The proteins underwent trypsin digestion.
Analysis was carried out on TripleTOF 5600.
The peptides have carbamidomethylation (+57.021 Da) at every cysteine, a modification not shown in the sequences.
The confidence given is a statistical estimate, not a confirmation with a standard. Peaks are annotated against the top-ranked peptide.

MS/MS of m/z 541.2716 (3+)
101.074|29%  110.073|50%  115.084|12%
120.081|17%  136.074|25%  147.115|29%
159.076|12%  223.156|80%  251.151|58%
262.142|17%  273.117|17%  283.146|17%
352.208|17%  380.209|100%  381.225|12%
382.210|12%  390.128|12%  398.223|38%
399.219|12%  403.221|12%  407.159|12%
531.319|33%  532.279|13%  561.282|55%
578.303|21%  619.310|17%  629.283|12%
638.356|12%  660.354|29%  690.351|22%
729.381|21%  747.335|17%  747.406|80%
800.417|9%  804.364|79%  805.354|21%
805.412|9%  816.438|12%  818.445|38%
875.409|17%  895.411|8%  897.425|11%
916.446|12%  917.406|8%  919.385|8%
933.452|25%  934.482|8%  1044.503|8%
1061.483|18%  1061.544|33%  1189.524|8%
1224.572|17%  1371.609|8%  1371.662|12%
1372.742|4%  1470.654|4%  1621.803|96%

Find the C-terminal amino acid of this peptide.
K (lysine).

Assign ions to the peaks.
y_1 at 147.115; y_2 at 262.142; y_4 at 531.319; y_6 at 747.406; y_7 at 818.445; y_8 at 933.452; y_9 at 1061.544; y_10 at 1224.572; y_11 at 1371.662; b_2 at 251.151; b_3 at 398.223; b_4 at 561.282; b_6 at 804.364; b_7 at 875.409; y_6-H2O at 729.381; y_7-H2O at 800.417; y_8-NH3 at 916.446; y_9-NH3 at 1044.503; b_3-H2O at 380.209; a_2 at 223.156; precursor at 1621.803; int. AS at 159.076; int. YQD at 407.159; Imm-H at 110.073; Imm-F at 120.081; Imm-Y at 136.074

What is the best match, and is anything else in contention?
HLFYQDASELRDK (0.99)

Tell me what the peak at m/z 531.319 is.
The identity of the m/z 531.319 peak is y_4: the last 4 residues (LRDK), charge 1+.

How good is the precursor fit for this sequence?
The deviation from the calculated m/z of 541.2705 is +2.1 ppm.

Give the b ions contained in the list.
b2, b3, b4, b6 and b7.